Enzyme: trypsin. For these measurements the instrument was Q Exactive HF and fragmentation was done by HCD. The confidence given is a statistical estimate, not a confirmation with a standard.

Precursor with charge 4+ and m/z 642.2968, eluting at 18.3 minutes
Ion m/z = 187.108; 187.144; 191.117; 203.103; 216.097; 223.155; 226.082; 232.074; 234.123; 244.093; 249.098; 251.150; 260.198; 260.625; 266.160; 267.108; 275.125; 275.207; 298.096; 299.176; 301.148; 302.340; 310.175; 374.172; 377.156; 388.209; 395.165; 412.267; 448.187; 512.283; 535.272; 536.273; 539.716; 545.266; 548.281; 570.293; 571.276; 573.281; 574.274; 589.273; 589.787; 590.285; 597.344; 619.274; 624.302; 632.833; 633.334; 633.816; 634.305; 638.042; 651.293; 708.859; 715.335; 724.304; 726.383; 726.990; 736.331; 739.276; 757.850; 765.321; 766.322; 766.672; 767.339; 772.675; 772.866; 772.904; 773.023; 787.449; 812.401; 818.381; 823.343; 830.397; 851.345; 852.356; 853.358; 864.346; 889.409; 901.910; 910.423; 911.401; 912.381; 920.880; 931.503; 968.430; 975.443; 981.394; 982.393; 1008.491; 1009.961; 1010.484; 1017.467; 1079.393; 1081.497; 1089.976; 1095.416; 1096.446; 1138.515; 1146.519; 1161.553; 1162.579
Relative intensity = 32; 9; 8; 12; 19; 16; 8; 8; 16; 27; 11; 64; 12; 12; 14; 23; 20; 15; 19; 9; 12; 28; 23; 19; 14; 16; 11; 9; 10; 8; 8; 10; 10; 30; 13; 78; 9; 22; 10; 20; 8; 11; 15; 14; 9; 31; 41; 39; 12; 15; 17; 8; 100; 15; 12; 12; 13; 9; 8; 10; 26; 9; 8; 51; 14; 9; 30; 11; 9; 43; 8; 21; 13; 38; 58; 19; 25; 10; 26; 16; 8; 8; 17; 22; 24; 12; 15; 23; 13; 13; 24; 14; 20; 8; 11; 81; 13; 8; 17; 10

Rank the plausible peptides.
LHHC(+57.02)AQC(+57.02)DQYREELENAHKK (confidence 99%)

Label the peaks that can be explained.
y2+	275.207
y3+	412.267
y5+	597.344
y5++	299.176
y6+	726.383
y11++	708.859
y12++	772.904
y13++	830.397
y14++	910.423
y16++	1009.961
y17++	1089.976
y17+++	726.990
y18+++	772.675
y19+++	818.381
b2+	251.150
b3+	388.209
b5+	619.274
b6++	374.172
b13++	864.346
b14++	920.880
y14-NH3++	901.910
b14-NH3++	912.381
a2+	223.155
parent-NH3++++	638.042
Probable co-eluting peptide: RVDAGTDPYYK [z=2] - y2+ 310.175, y4+ 570.293, b7+ 715.335, b9+ 975.443, b10+ 1138.515